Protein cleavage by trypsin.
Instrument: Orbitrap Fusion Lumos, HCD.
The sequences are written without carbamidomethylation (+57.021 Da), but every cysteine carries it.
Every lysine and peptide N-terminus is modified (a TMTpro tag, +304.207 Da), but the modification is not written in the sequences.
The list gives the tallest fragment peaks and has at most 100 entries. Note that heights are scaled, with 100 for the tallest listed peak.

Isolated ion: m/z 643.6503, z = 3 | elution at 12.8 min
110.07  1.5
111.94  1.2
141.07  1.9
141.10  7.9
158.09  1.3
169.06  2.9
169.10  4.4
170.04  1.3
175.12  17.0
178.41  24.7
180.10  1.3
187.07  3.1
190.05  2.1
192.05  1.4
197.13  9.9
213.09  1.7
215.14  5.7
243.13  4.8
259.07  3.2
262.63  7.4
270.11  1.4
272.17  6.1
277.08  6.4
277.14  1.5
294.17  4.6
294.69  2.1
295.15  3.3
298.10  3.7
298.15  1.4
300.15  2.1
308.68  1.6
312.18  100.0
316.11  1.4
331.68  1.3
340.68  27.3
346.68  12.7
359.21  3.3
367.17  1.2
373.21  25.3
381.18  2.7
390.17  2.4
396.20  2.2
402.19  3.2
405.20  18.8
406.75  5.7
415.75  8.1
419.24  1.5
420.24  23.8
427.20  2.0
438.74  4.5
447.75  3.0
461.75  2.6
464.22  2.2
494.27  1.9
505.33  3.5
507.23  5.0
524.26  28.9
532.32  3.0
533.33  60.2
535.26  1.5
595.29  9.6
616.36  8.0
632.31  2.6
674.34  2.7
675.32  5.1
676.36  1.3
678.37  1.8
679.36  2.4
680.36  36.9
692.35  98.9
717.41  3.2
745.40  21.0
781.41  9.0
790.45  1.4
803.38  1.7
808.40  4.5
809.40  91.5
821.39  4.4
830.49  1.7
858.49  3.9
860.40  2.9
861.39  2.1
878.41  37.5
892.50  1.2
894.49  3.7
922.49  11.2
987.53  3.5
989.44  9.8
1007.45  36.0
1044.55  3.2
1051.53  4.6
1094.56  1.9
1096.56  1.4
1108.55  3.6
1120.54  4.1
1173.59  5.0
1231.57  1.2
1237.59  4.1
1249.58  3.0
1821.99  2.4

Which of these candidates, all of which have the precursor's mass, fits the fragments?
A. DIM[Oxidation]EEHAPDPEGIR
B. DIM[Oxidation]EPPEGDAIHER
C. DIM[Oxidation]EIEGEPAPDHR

Answer: C

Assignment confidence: 0.99
Assigned peaks:
312.18: y2+
692.35: y6+
809.40: b4+
533.33: b2+
878.41: y8+
680.36: b3+
1007.45: y9+
524.26: y4+
420.24: b1+
745.40: b4-CH4SO+
175.12: y1+
346.68: y6++
922.49: b5+
989.44: y9-H2O+
595.29: y5+
781.41: a4+
616.36: b3-CH4SO+
141.10: int PA-CO
262.63: y4++
277.08: int M[Oxidation]E
215.14: int EI-CO
675.32: y6-NH3+
1173.59: b8-CH4SO+
507.23: y4-NH3+
243.13: int EI
1051.53: b6+
294.17: y2-H2O+
821.39: y7+
169.10: int PA
1237.59: b8+
1120.54: y10+
858.49: b5-CH4SO+
894.49: a5+
298.10: int EGE-H2O
1108.55: b7+
505.33: a2+
987.53: b6-CH4SO+
295.15: y2-NH3+
402.19: y7-H2O++
1044.55: b7-CH4SO+
259.07: int M[Oxidation]E-H2O
187.07: int EG
1249.58: y11+
860.40: y8-H2O+
169.06: int EG-H2O
674.34: y6-H2O+
381.18: int PAPD
390.17: int IM[Oxidation]E
300.15: int IEG
861.39: y8-NH3+
427.20: y3+
803.38: y7-H2O+
213.09: int PD
110.07: imm(H)
316.11: int EGE
298.15: y5++
158.09: y1-NH3+
1231.57: y11-H2O+